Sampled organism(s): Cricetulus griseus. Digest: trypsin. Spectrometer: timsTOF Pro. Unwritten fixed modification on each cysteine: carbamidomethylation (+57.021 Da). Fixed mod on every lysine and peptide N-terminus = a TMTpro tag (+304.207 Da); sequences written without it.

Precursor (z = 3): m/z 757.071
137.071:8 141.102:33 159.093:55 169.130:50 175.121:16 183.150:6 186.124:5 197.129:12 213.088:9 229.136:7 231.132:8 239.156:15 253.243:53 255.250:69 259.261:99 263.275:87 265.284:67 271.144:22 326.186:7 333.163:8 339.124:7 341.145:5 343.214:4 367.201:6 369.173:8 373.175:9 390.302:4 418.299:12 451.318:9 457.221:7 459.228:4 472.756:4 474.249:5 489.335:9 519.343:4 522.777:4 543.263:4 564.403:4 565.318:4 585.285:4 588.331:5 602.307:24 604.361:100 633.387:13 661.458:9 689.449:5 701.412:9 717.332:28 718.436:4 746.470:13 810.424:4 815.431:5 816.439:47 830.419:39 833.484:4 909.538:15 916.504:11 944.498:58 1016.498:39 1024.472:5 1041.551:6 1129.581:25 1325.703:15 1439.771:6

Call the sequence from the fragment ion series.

With m/z 757.071 and charge 3+, the precursor has a neutral mass of 2268.191 Da.

y series, read from the C-terminus, beginning at water plus a proton (19.018):
y1 175.121: +156.103 = R
y? 474.249: +299.128 = an unread stretch
y? 602.307: +128.058 = Q
y? 717.332: +115.025 = D
y? 830.419: +113.087 = L/I
y? 1016.498: +186.079 = W
y? 1129.581: +113.083 = L/I
y? 1325.703: +196.122 = tentatively P + V, order unknown
The last y ion falls 943.50 short of MH+, which corresponds to an unread stretch

b ladder from the N-terminus, baseline proton = 1.007:
b1 418.299: +417.292 = L/I with the terminal +304.21
b2 489.335: +71.036 = A
b3 604.361: +115.026 = D
b4 701.412: +97.051 = P
b5 816.439: +115.027 = D
b6 944.498: +128.059 = Q
b7 1041.551: +97.053 = P
b? 1439.771: +398.220 = an unread stretch

Joining the ladders at b 1041.551 and y 1129.581: 99.07 = V

From these steps alone: LADPDQPVLWLDQ(299.128 Da)R. Any L could be I.

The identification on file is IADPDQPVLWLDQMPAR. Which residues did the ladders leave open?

MPA accounts for the 299.128 gap (calc. 299.130).
Total: 2268.190 Da calculated, 2268.191 Da from the precursor.

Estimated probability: 99%
Labelled peaks: immonium W = 159.093 | y1+ = 175.121 | internal-PV = 197.129 | internal-DP = 213.088 | y3-NH3+ = 326.186 | internal-PDQ = 341.145 | a1+ = 390.302 | b1+ = 418.299 | y4-NH3+ = 457.221 | y4+ = 474.249 | b2+ = 489.335 | y5-NH3+ = 585.285 | y5+ = 602.307 | b3+ = 604.361 | b4+ = 701.412 | y6+ = 717.332 | b5+ = 816.439 | y7+ = 830.419 | a6+ = 916.504 | b6+ = 944.498 | y8+ = 1016.498 | b7+ = 1041.551 | y9+ = 1129.581 | y11+ = 1325.703 | b10+ = 1439.771